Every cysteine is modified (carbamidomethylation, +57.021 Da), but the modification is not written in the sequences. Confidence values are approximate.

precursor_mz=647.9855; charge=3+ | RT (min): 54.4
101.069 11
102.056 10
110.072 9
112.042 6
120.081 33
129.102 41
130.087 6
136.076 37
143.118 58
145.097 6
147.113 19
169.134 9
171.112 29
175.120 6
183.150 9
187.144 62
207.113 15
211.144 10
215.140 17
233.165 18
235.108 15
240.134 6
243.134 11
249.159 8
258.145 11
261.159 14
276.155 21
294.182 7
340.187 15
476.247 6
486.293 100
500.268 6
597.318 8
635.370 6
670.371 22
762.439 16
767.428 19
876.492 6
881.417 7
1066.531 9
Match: AYELFMQNVELQGGNTK
Reliability: tentative, 60%
Competing matches: anything else (tentative, 40%)
Annotation:
147.113: y1+
476.247: y5+
235.108: b2+
129.102: y1-H2O+
130.087: y1-NH3+
207.113: a2+
102.056: immonium E
120.081: immonium F
136.076: immonium Y

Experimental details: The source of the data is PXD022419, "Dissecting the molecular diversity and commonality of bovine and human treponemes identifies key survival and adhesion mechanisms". The sample: organism: Treponema pedis; material: cell pellet. The digest was prepared with trypsin. MS instrument: Q Exactive.